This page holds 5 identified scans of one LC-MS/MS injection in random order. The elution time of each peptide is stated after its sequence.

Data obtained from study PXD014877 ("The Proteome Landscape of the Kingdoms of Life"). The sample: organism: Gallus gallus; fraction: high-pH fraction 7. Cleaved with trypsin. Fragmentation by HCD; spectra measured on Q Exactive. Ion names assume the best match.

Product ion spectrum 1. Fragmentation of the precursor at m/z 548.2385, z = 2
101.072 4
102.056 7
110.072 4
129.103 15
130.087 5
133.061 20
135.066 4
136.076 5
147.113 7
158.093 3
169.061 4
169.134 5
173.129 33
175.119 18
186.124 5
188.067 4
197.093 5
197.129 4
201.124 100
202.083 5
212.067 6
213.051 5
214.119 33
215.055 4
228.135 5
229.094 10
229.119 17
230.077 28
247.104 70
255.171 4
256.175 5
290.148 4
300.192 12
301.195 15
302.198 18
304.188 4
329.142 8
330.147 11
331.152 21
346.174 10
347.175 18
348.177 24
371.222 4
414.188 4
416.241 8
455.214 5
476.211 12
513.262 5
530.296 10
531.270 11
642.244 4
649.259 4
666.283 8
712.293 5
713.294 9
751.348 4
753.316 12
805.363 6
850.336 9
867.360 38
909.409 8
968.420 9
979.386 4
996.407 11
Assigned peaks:
102.056,imm. E
158.093,y1-NH3
175.119,y1
201.124,a2
229.119,b2
290.148,y2
476.211,y4
649.259,y5-NH3
666.283,y5
753.316,y6
850.336,y7-NH3
867.360,y7
979.386,y8-NH3
996.407,y8
Suggested sequence: VENSW[+3.9949]GEDR
Chance of being right: 0.90
tR = 32.1 min

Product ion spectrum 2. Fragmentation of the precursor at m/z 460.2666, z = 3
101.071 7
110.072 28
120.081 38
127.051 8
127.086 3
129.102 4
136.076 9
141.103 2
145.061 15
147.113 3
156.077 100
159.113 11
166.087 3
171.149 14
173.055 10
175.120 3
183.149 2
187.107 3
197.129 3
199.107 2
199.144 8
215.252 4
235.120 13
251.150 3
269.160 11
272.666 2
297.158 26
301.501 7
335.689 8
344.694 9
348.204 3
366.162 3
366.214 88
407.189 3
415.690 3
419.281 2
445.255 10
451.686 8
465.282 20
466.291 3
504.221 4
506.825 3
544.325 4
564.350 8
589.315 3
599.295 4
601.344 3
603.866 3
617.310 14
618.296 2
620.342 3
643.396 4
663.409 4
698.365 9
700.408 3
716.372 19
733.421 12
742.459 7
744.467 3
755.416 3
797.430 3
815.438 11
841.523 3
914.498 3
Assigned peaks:
110.072,imm. H
145.061,a2
156.077,y1
171.149,int VV-CO
173.055,b2
197.129,int VP
199.144,int VV
235.120,int PH
251.150,y2-H2O
269.160,y2
348.204,y3-H2O
366.214,y3
445.255,int PPHL
465.282,y4
504.221,b5
506.825,y9++
544.325,int PPHLV
564.350,y5
599.295,b6-H2O
603.866,y11++
617.310,b6
643.396,int PPHLVV
663.409,y6
698.365,b7-H2O
716.372,b7
797.430,b8-H2O
815.438,b8
914.498,b9
Suggested sequence: DGPPHLVVVVPLH
Chance of being right: 0.99
tR = 144.0 min

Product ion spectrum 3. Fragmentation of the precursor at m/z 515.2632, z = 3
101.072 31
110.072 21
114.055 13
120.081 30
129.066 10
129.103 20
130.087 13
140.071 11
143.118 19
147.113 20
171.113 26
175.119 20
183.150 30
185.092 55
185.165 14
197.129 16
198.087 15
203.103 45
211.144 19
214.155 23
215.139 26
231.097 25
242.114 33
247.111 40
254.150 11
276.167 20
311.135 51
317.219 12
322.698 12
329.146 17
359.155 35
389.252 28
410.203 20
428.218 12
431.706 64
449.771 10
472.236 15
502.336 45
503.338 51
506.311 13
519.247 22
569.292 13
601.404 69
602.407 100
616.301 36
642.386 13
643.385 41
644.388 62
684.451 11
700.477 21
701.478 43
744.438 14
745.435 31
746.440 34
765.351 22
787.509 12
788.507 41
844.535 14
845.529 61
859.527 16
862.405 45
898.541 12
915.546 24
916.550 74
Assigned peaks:
101.072,imm. Q
110.072,imm. H
120.081,imm. F
203.103,a2
231.097,b2
247.111,y2
359.155,b3
431.706,y7++
472.236,b4
569.292,b5
765.351,y6
862.405,y7
Suggested sequence: TEQLPLPPFHHPM
Chance of being right: 0.99
tR = 131.8 min

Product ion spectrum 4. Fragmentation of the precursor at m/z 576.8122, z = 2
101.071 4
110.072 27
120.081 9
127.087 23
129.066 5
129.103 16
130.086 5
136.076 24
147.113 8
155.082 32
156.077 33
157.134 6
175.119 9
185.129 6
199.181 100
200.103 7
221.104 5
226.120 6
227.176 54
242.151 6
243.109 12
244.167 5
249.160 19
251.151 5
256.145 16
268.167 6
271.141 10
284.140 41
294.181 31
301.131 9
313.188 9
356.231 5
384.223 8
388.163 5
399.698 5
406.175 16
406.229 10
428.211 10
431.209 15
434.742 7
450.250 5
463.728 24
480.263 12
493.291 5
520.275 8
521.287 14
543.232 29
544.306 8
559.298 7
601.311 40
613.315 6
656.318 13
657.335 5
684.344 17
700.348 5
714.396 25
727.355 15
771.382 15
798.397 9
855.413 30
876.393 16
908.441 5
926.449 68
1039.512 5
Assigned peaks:
101.071,int AG-CO
110.072,imm. H
129.066,int AG
136.076,imm. Y
156.077,y1
157.134,int LA-CO
185.129,int LA
199.181,a2
200.103,int AGA
227.176,b2
242.151,int LAG
243.109,y2
251.151,int IH
271.141,int AGAA
301.131,int HY
313.188,int LAGA
388.163,y3-H2O
399.698,y7++
406.175,y3
428.211,y8++
463.728,y9++
520.275,y10++
543.232,y4
656.318,y5
727.355,y6
798.397,y7
855.413,y8
908.441,y9-H2O
926.449,y9
Suggested sequence: LLAGAAIHYSH
Chance of being right: 0.99
tR = 75.2 min

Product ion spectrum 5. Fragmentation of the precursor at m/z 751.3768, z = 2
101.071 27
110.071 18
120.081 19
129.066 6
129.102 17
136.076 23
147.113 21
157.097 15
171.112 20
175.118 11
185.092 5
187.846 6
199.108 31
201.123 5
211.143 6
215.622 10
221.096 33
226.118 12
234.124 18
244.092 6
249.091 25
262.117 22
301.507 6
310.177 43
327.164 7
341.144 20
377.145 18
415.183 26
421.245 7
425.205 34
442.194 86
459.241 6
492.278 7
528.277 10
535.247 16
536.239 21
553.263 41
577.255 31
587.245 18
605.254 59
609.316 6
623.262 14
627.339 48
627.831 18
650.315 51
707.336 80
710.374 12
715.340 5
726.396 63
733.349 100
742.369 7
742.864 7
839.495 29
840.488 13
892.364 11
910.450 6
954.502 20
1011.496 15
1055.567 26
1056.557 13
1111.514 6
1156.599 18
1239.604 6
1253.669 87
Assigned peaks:
110.071,imm. H
120.081,imm. F
175.118,y1
185.092,b2-CH4SO
221.096,a2
249.091,b2
415.183,int PTTD
459.241,y3
528.277,y9++
627.339,y11++
726.396,y6
742.369,parent-H2O++
742.864,parent-NH3++
839.495,y7
954.502,y8
1055.567,y9
1156.599,y10
1253.669,y11
Suggested sequence: M[+15.9949]TPTTDLPLGHFR
Chance of being right: 0.99
tR = 107.4 min